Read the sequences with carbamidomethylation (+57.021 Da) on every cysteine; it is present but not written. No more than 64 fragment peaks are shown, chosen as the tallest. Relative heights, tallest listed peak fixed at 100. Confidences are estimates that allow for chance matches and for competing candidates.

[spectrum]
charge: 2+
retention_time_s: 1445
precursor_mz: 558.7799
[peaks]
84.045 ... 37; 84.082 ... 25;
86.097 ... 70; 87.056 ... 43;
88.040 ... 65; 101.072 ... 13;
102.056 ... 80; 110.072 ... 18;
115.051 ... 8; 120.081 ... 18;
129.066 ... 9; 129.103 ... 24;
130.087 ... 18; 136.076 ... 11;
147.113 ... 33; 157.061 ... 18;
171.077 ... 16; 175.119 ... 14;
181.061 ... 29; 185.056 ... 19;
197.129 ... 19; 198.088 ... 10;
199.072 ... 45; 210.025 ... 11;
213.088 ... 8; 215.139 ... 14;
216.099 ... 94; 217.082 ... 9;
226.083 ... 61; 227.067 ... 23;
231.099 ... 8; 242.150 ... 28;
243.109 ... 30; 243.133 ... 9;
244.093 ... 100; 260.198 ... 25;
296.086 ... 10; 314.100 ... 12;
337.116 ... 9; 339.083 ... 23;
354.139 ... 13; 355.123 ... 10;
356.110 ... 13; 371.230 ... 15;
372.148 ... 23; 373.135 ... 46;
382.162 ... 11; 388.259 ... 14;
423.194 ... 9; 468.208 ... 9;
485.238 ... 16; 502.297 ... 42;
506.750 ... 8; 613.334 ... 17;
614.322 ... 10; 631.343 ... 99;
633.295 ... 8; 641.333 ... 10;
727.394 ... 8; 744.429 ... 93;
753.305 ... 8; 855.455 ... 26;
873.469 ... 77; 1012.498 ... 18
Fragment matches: 244.093 = b2 | 631.343 = y5 | 216.099 = a2 | 744.429 = y6 | 102.056 = immonium E | 873.469 = y7 | 86.097 = immonium L/I | 226.083 = b2-H2O | 373.135 = b3 | 87.056 = a1 | 502.297 = y4 | 84.045 = immonium E-H2O | 147.113 = y1 | 243.109 = NQ internal | 242.150 = QL internal | 855.455 = y7-H2O | 84.082 = immonium K-NH3 | 260.198 = y2 | 129.103 = y1-H2O | 227.067 = b2-NH3 | 130.087 = y1-NH3 | 613.334 = y5-H2O | 485.238 = IENQ internal | 371.230 = y3-NH3 | 388.259 = y3 | 215.139 = EI-CO internal | 356.110 = b3-NH3 | 101.072 = immonium Q | 355.123 = b3-H2O | 614.322 = y5-NH3 | 468.208 = b4-H2O | 243.133 = EI internal | 727.394 = y6-NH3
Call: NEEIENQLK (99%)
Elemental formula: C46H77N13O19
Precursor error: -0.6 ppm
Explained intensity: 71%
Backbone bonds with an ion: 7 of 8
Species: Gibberella zeae
Precursor neutral mass: 1115.545 Da

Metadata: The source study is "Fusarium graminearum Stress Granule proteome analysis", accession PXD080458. Sampled organism(s): Fusarium graminearum. Sample details: extract: stress granule-enriched fraction. Digested with trypsin. The measurements were made on Q Exactive.